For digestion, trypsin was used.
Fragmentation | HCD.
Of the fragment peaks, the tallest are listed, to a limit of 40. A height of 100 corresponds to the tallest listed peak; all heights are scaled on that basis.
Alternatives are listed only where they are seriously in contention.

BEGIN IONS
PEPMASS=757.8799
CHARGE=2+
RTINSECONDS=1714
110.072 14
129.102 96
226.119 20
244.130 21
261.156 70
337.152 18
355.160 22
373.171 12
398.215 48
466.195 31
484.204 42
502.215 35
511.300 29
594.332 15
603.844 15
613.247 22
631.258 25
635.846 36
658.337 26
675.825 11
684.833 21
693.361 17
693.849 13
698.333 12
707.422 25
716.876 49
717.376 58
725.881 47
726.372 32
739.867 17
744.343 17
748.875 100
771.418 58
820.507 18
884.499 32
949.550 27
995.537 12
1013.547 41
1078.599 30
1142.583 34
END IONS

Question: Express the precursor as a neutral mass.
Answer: The expression (m/z − 1.00728) × 2 evaluates to 1513.745 Da.

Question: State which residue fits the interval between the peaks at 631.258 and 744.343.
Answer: A difference of 113.085 is observed; it matches leucine or isoleucine (L/I), residue mass 113.084.

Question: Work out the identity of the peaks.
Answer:
  261.156 y2
  398.215 y3
  511.300 y4
  658.337 y5
  771.418 y6
  884.499 y7
  1013.547 y8
  1142.583 y9
  635.846 y10++
  693.361 y11++
  373.171 b3
  502.215 b4
  631.258 b5
  744.343 b6
  684.833 b11++
  129.102 y1-H2O
  244.130 y2-NH3
  707.422 y6-CH4SO
  820.507 y7-CH4SO
  949.550 y8-CH4SO
  995.537 y8-H2O
  603.844 y10-CH4SO++
  355.160 b3-H2O
  484.204 b4-H2O
  613.247 b5-H2O
  675.825 b11-H2O++
  725.881 precursor-CH4SO++
  748.875 precursor-H2O++
  110.072 immonium H

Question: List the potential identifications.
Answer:
* EDKEEILM(+15.99)LHNK (very high, 99%)

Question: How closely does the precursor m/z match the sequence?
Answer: Using the theoretical m/z of 757.8796, one obtains an error of +0.4 ppm.

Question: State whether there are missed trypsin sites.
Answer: The chain stayed uncut after K3, which makes 1.